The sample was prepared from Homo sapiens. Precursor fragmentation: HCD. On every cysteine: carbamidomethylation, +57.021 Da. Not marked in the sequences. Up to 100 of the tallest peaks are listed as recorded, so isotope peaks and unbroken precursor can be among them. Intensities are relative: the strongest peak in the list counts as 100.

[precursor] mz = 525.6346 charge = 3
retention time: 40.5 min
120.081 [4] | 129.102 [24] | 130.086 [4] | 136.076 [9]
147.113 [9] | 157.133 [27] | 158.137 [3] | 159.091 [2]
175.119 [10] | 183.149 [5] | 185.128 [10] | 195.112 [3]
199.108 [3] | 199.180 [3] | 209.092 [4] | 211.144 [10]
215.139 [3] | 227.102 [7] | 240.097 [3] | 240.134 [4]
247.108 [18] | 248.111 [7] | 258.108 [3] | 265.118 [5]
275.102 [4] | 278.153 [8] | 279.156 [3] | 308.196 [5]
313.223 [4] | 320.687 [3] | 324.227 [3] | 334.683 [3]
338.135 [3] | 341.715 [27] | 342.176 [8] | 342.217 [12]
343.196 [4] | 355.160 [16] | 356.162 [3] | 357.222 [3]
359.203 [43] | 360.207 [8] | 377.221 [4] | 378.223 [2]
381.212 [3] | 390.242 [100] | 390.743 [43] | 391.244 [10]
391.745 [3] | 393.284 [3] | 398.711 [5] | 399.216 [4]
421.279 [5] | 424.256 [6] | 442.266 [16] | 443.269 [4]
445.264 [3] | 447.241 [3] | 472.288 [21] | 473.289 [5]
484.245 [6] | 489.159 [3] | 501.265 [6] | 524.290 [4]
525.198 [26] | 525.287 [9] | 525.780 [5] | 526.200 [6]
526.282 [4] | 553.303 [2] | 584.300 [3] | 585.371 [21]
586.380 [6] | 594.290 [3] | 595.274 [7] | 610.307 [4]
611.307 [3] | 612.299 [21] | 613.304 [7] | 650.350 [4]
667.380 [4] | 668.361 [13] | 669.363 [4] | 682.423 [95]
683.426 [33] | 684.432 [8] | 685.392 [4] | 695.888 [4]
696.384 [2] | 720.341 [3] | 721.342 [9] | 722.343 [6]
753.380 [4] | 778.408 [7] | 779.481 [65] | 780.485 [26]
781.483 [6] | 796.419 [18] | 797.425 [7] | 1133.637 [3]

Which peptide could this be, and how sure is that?
1. ALKEPEQPPLIPSR - very high

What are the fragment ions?
ion	m/z
a2	157.133
a2 M+1	158.137
y1	175.119
int. PL-28	183.149
b2	185.128
int. PP	195.112
int. EP-28	199.108
int. EP-18	209.092
int. PL	211.144
int. EP	227.102
int. EQ-18	240.097
int. EQ	258.108
int. PPL	308.196
b3	313.223
int. PLI	324.227
b6^2	334.683
y6^2	341.715
y3-17	342.176
y6^2 M+1	342.217
int. PEQ	355.160
int. PEQ M+1	356.162
y3	359.203
y3 M+1	360.207
y7^2	390.242
y7^2 M+1	390.743
y7^2 M+2	391.244
y7^2 M+3	391.745
b7^2	398.711
b7^2 M+1	399.216
int. PPLI	421.279
b4-18	424.256
b4	442.266
b4 M+1	443.269
y8-18^2	445.264
b8^2	447.241
y4	472.288
y4 M+1	473.289
y5	585.371
y5 M+1	586.380
b6-18	650.350
b6	668.361
b6 M+1	669.363
y6	682.423
y6 M+1	683.426
y6 M+2	684.432
y12^2	695.888
y12^2 M+1	696.384
b7-18	778.408
y7	779.481
y7 M+1	780.485
y7 M+2	781.483
b7	796.419
b7 M+1	797.425
y10	1133.637

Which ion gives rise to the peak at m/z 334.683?
The peak at m/z 334.683 is b6^2: the first 6 residues (ALKEPE), charge 2+.

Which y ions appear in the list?
y1, y3, y4, y5, y6, y7, y10 and y12.

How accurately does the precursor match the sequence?
m/z (calc) = 525.6349; error = -0.5 ppm.